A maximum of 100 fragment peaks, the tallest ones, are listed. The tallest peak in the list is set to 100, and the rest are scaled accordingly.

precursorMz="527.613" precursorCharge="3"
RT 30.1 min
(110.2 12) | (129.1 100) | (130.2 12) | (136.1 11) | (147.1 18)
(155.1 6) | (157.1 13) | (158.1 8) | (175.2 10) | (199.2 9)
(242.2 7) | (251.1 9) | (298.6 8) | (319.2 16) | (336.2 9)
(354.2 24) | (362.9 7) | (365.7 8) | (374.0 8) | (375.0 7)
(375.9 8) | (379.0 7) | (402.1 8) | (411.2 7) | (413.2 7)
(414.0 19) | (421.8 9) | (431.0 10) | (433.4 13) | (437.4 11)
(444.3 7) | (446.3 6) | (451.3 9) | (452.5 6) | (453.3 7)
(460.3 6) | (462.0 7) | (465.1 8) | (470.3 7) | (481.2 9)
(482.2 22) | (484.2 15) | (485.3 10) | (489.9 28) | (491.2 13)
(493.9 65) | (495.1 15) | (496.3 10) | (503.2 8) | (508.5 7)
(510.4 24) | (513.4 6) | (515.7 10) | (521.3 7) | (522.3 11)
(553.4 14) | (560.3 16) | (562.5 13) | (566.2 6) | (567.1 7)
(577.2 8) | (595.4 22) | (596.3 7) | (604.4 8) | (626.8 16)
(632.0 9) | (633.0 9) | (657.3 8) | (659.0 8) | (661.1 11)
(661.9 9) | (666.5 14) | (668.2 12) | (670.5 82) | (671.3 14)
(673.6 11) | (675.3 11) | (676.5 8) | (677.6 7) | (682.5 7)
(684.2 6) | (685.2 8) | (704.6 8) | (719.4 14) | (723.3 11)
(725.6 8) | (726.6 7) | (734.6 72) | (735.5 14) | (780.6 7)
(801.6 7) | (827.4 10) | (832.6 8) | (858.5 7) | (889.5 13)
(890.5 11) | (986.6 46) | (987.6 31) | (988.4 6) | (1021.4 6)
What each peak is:
147.1: y1 +K
319.2: y3 +TA
491.2: y5 +GD
604.4: y6 +I
719.4: y7 +S(+27.99)
832.6: y8 +L
889.5: y9 +G
986.6: y10 +P
493.9: y10²⁺
562.5: y11²⁺ +H
626.8: y12²⁺ +E
670.5: y13²⁺ +S
734.6: y14²⁺ +K
242.2: b2 +IK
595.4: b5 +SEH
632.0: b12²⁺
682.5: b13²⁺ +T
129.1: y1-H2O
577.2: b5-H2O
596.3: b5 13C
987.6: y10 13C
Leading candidate: IKSEHPGLS(+27.99)IGDTAK
How sure: 0.90
Other contenders: -
Elemental formula: C68H113N19O24
Theoretical neutral mass: 1579.8206 Da
Bonds covered: 13 of 14
Protein: High mobility group protein B2 (HMGB2, P26583)
Position in protein: 113-127
Species: Homo sapiens

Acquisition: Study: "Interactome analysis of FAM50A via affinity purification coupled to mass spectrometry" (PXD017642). The specimen is from Homo sapiens. The sample: strain: HEK-293T/17; material: cells, whole-cell extract; extract: streptavidin affinity purification, on-bead tryptic digest. Digested with trypsin. Instrument: Orbitrap Fusion, HCD. Fragments were measured at unit resolution, so match them within 0.5 m/z.